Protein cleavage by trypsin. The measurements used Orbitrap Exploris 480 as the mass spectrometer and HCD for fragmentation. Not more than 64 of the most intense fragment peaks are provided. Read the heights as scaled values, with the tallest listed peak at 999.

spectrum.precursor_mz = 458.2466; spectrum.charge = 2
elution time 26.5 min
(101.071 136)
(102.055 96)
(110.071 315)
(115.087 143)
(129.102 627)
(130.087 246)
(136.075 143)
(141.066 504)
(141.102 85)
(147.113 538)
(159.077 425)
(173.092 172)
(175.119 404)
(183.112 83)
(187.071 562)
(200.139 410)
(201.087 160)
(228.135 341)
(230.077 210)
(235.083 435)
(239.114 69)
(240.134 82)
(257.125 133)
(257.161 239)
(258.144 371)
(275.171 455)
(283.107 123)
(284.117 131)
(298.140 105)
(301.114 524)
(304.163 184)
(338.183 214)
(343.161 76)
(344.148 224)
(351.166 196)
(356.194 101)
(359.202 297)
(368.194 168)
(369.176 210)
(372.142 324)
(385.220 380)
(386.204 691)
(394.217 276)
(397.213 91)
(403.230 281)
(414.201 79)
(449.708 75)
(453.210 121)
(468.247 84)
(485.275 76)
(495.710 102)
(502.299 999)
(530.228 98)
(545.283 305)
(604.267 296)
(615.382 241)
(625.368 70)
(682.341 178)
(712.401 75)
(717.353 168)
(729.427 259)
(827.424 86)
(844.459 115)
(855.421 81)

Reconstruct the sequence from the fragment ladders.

Precursor record: m/z 458.2466 | charge 2+ | neutral mass 914.479 Da.

y ladder (C-terminus first), start = water + proton (19.018):
y1 147.113: +128.095 = K
y2 275.171: +128.058 = Q
y3 403.230: +128.059 = Q
y4 502.299: +99.069 = V
y5 615.382: +113.083 = L/I
y6 729.427: +114.045 = N
y7 844.459: +115.032 = D
From the final y ion to the whole peptide (MH+): 71.03 = A

b series from the N-terminal end, starting value H+ (1.007):
b? 187.071: +186.064 = a mass that would fit W, or A + D, or E + G
b? 301.114: +114.043 = N
b? 414.201: +113.087 = L/I

Calculated mass 914.482 Da; matched peptide ADNIVQQK. The ladders do not distinguish L from I.

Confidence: confident, 99%
Peak annotations:
m/z 147.113: y1
m/z 275.171: y2
m/z 403.230: y3
m/z 502.299: y4
m/z 615.382: y5
m/z 729.427: y6
m/z 844.459: y7
m/z 187.071: b2
m/z 301.114: b3
m/z 414.201: b4
m/z 129.102: y1-H2O
m/z 130.087: y1-NH3
m/z 257.161: y2-H2O
m/z 258.144: y2-NH3
m/z 385.220: y3-H2O
m/z 386.204: y3-NH3
m/z 485.275: y4-NH3
m/z 712.401: y6-NH3
m/z 827.424: y7-NH3
m/z 283.107: b3-H2O
m/z 159.077: a2
m/z 343.161: internal DNI
m/z 356.194: internal VQQ
m/z 101.071: imm(Q)